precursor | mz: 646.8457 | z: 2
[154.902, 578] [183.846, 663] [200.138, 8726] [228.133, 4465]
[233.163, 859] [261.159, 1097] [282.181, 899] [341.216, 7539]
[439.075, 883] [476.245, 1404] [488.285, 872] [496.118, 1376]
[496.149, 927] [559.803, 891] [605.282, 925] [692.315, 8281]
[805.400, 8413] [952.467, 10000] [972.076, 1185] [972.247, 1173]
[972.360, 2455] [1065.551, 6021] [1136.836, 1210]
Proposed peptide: NLLFISENSQK
Confidence: 0.99
Molecular formula: C57H93N15O19; Monoisotopic mass: 1291.6772 Da; Bond coverage: 6 of 10; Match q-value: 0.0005; From protein: Uncharacterized protein (SS50377_18550, V6LDD1); Species: Spironucleus salmonicida; Measured neutral mass: 1291.677 Da; Order not shown by the fragments: N1-L2, N8-K11
Fragment assignments: a(2) 200.138, b(2) 228.133, internal LF-CO 233.163, internal LF 261.159, b(3) 341.216, y(4) 476.245, b(4) 488.285, y(5) 605.282, y(6) 692.315, y(7) 805.400, y(8) 952.467, y(9) 1065.551

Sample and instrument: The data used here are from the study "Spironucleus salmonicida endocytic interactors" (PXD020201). Sample origin: Spironucleus salmonicida. The study looks at the endocytic system of Giardia lamblia and related metamonads, including clathrin heavy chain (CHC) and light chain across lineages. For Spironucleus salmonicida, HA-tagged CHC interactors were identified by native (non-cross-linked) co-immunoprecipitation, with co-IPs from non-transgenic wild-type parasites as controls. Sample conditions: extract: native anti-HA co-immunoprecipitation eluate. For digestion, trypsin was used. MS used: Orbitrap Fusion Lumos.